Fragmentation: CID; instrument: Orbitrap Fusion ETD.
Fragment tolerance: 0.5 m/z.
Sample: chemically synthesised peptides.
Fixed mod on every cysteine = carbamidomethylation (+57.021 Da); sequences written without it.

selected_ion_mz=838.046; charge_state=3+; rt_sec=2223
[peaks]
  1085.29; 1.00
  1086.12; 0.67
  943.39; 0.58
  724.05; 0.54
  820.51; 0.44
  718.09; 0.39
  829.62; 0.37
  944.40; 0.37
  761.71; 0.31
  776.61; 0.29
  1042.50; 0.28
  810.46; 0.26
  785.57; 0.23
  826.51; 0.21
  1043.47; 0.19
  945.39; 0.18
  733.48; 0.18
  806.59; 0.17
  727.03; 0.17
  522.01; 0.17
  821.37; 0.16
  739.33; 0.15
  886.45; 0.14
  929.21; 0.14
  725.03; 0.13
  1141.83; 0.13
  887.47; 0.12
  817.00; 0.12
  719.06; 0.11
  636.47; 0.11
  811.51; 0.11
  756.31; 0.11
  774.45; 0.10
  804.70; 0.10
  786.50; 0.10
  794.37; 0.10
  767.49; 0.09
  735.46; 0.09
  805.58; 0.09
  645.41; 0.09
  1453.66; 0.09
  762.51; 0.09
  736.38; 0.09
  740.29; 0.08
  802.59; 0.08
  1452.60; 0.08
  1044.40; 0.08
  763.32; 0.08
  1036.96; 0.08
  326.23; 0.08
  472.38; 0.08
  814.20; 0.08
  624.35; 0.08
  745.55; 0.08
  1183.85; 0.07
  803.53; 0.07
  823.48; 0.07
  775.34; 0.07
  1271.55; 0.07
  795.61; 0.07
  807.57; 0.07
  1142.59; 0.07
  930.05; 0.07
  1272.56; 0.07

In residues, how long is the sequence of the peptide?
It contains 21 residues.

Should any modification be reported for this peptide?
Yes, oxidation on M17.

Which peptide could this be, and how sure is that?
{"ETLPSQFCDKTYVGFDM(ox)GICK": "near certain, 99%"}

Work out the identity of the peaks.
y(18)++ = 1085.29; y(8) = 943.39; y(18)+++ = 724.05; y(12)++ = 718.09; y(8) isotope = 944.40; y(19)+++ = 761.71; b(13)-H2O++ = 776.61; y(9) = 1042.50; b(13)++ = 785.57; y(9) isotope = 1043.47; b(12)-H2O++ = 727.03; y(9)++ = 522.01; y(6) = 739.33; y(7) = 886.45; y(15)++ = 929.21; y(19)++ = 1141.83; y(6) isotope = 740.29; b(12)-H2O = 1452.60; b(3)-H2O = 326.23; y(8)++ = 472.38; b(14)++ = 814.20; y(5) = 624.35

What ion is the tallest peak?
The ion observed at m/z 1085.29 is y(18)++. It represents the last 18 residues (PSQFCDKTYVGFDMGICK), charge 2+.

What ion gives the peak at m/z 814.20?
The ion at m/z 814.20 is b(14)++, corresponding to the first 14 residues (ETLPSQFCDKTYVG), charge 2+.

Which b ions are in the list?
b13 and b14.